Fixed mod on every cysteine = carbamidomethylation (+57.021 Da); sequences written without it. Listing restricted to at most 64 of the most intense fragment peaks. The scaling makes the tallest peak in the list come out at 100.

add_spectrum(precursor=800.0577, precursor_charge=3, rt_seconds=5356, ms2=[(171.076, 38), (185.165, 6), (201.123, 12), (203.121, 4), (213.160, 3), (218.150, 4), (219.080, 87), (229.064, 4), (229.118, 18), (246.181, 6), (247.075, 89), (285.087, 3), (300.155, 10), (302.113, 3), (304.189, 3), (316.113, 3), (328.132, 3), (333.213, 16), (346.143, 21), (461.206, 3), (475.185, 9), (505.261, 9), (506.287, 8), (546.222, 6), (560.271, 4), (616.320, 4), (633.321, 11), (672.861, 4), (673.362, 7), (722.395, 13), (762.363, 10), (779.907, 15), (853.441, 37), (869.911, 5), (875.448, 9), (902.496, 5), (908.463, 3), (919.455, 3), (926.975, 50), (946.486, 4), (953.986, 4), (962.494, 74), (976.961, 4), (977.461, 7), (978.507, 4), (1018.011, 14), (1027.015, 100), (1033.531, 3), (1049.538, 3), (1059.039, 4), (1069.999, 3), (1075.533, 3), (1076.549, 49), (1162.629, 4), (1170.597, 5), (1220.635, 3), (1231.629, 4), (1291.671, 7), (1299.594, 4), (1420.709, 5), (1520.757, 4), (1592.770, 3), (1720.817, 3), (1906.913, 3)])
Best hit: DMVEAFFDVIREALEQGDSVK (confidence 99%)
Modified residues: none
Calculated mass: 2397.1522 Da
Error: -0.4 ppm
Explained intensity: 81%
Bonds covered: 17 of 20
Organism: Cupriavidus necator
Neutral mass: 2397.151 Da
Residues whose order the peaks leave open: D1-M2, G17-D18, V20-K21
Matched peaks: 185.165 -> internal-VI-CO; 201.123 -> internal-VE-CO; 213.160 -> internal-VI; 219.080 -> a2; 229.064 -> b2-H2O; 229.118 -> internal-VE; 246.181 -> y2; 247.075 -> b2; 300.155 -> internal-VEA; 328.132 -> b3-H2O; 333.213 -> y3; 346.143 -> b3; 475.185 -> b4; 505.261 -> y5; 546.222 -> b5; 616.320 -> y11++; 633.321 -> y6; 672.861 -> y12++; 722.395 -> y13++; 762.363 -> y7; 779.907 -> y14++; 853.441 -> y15++; 875.448 -> y8; 926.975 -> y16++; 946.486 -> y9; 953.986 -> y17-NH3++; 962.494 -> y17++; 1018.011 -> y18-H2O++; 1027.015 -> y18++; 1075.533 -> y10; 1076.549 -> y19++; 1231.629 -> y11

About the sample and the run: Taxon: Cupriavidus necator H16. Digestion: trypsin. Acquisition details: instrument Q Exactive HF, fragmentation HCD.